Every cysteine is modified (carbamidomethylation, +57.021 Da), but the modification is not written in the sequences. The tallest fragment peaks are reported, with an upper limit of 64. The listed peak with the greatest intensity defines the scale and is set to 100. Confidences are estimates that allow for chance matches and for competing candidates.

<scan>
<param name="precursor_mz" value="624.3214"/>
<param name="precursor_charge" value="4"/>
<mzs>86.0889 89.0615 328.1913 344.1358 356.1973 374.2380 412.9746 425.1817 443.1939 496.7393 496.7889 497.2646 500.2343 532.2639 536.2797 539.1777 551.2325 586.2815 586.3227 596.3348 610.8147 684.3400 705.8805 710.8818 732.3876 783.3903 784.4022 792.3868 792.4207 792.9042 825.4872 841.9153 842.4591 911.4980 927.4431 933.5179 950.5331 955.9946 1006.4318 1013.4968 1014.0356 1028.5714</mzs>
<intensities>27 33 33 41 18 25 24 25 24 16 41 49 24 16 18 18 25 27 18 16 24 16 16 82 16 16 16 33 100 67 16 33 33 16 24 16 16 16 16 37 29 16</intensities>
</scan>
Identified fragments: 586.2815 (y5), 610.8147 (y10(2+)), 710.8818 (y12(2+) +SI), 792.4207 (y13(2+) +Y), 955.9946 (y16(2+) +DLV), 1013.4968 (y17(2+) +D), 356.1973 (b4), 911.4980 (b9), 783.3903 (y13-18(2+)), 328.1913 (internal VID)
Possible sequences:
* AQGVIDDLVYSIIDHIRPGPCR, probability 90%
Mods: only the fixed ones
Calculated mass: 2493.2798 Da
Precursor error: -9.3 ppm
Cleavages seen: 7 of 21
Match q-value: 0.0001
Protein's organism: Homo sapiens

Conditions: This sample is of Homo sapiens origin. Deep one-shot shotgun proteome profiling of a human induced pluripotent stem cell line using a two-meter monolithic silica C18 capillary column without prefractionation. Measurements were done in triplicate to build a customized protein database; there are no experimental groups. Sample details: strain: induced pluripotent stem cell line 606A1, passage 46; material: cell lysate. The digest was prepared with trypsin. Run on TripleTOF 5600.